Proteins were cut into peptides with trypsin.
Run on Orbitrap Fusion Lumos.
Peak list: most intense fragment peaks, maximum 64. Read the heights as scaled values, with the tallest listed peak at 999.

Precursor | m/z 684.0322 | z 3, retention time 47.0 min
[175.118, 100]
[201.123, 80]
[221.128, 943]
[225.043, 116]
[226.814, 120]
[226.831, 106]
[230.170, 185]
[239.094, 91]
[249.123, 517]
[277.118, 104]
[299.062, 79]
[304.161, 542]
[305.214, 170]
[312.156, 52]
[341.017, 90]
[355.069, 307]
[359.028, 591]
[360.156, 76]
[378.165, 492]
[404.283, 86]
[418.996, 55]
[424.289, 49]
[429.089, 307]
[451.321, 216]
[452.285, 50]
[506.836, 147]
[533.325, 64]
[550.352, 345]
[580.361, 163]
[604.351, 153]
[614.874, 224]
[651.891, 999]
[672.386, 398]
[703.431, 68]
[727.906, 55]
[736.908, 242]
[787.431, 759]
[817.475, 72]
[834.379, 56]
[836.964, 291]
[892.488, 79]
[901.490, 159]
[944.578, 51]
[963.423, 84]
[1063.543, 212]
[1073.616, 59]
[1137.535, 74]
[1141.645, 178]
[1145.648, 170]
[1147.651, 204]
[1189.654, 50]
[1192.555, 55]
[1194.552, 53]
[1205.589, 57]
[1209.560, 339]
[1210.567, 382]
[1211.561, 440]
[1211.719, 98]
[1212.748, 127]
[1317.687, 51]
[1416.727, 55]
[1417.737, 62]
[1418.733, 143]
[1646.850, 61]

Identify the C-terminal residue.
That is lysine (K).

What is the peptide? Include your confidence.
TFEVTEDESK[TMTpro]EK[TMTpro] - almost certain

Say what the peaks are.
221.128 -> a2; 787.431 -> y8^2+; 249.123 -> b2; 378.165 -> b3; 672.386 -> y6^2+; 550.352 -> y4^2+; 836.964 -> y9^2+; 736.908 -> y7^2+; 614.874 -> y5^2+; 451.321 -> y1; 305.214 -> tag ion; 580.361 -> y2; 901.490 -> y10^2+; 506.836 -> y3^2+; 277.118 -> internal FE; 1211.719 -> y5-NH3; 201.123 -> internal VT; 892.488 -> y10-H2O^2+; 360.156 -> b3-H2O; 727.906 -> y7-H2O^2+

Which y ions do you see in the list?
y1, y2, y3, y4, y5, y6, y7, y8, y9 and y10.

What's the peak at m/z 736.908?
Ion: y7^2+. m/z: 736.908. Corresponds to the last 7 residues (EDESKEK), charge 2+.